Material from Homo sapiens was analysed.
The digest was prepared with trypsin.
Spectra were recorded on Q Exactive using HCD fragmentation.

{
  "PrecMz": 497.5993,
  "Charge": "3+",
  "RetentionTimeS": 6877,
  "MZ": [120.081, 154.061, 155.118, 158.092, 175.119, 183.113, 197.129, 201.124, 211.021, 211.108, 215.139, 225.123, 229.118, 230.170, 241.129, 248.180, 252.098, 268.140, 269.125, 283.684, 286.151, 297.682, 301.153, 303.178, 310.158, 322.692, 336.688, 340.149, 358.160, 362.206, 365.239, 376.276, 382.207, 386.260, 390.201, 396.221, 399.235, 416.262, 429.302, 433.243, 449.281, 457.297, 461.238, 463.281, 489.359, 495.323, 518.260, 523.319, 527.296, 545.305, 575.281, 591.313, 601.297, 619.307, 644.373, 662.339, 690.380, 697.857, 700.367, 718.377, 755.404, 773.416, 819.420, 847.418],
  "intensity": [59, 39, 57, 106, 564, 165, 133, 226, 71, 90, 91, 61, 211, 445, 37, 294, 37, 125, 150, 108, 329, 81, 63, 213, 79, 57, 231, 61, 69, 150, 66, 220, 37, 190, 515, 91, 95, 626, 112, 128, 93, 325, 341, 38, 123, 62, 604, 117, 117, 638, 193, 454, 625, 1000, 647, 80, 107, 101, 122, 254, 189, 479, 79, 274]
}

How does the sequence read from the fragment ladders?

The precursor at m/z 497.5993 with charge 3+ has a neutral mass of 1489.776 Da.

y ions, from the C-terminus, starting at water plus a proton (19.018):
y1 175.119: +156.101 = R
y2 303.178: +128.059 = Q
y3 416.262: +113.084 = L/I
y4 545.305: +129.043 = E
y5 644.373: +99.068 = V
y6 773.416: +129.043 = E
From: last y ion; to: whole peptide (MH+); difference: 717.37 = residues not identified by this step

b ladder from the N-terminus, baseline proton = 1.007:
b1 390.201: +389.194 = C(+57.02) with the terminal +229.16
b2 461.238: +71.037 = A
b3 518.260: +57.022 = G
b4 619.307: +101.047 = T
b5 718.377: +99.070 = V
b6 847.418: +129.041 = E

For the matched peptide, [TMT6plex]-C[Carbamidomethyl]AGTVEVEIQR, the calculated mass is 1489.776 Da. The ladders do not distinguish L from I.

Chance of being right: 99%
Peak assignments:
* 619.307 = b4
* 644.373 = y5
* 545.305 = y4
* 416.262 = y3
* 601.297 = b4-H2O
* 518.260 = b3
* 175.119 = y1
* 390.201 = b1
* 773.416 = y6
* 591.313 = a4
* 230.170 = tag ion
* 461.238 = b2
* 286.151 = y2-NH3
* 847.418 = b6
* 718.377 = b5
* 201.124 = int(TV)
* 303.178 = y2
* 229.118 = int(VE)
* 755.404 = y6-H2O
* 183.113 = int(TV-H2O)
* 362.206 = a1
* 433.243 = a2
* 700.367 = b5-H2O
* 527.296 = y4-H2O
* 690.380 = a5
* 158.092 = y1-NH3
* 399.235 = y3-NH3
* 211.108 = int(VE-H2O)
* 819.420 = a6
* 358.160 = int(EVE)
* 340.149 = int(EVE-H2O)
* 322.692 = y5++